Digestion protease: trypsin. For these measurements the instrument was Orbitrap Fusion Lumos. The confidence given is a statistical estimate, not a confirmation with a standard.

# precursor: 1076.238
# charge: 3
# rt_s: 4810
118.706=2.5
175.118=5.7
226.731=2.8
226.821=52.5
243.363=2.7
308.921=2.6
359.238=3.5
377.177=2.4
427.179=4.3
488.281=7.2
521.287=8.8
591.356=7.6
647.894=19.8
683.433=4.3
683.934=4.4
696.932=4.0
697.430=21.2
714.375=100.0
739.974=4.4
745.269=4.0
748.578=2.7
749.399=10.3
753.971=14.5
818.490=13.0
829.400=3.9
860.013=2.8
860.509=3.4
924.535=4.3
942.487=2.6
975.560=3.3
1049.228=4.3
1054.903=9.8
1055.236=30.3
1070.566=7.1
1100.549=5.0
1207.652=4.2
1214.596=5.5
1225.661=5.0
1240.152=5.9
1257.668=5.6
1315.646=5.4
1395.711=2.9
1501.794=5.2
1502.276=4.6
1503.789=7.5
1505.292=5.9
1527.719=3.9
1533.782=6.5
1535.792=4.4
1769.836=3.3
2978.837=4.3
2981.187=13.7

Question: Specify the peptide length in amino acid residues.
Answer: It contains 23 residues.

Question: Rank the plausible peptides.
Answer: [TMTpro]-TDLDK[TMTpro]LVIEM[Oxidation]ETNGTIDPEEAIR, very high, 99%

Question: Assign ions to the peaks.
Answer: y1 175.118 | y3 359.238 | internal PEEA 427.179 | y4 488.281 | b2 521.287 | b5++ 591.356 | b6++ 647.894 | b7++ 697.430 | y6 714.375 | b4 749.399 | b8++ 753.971 | b9++ 818.490 | y7 829.400 | y8 942.487 | prec-CH4SO+++ 1054.903 | prec-CH4SO+++ iso1 1055.236 | prec-NH3+++ 1070.566 | y10 1100.549 | y11 1214.596 | y12 1315.646 | y14-CH4SO 1527.719

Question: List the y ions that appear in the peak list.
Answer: y1, y3, y4, y6, y7, y8, y10, y11 and y12.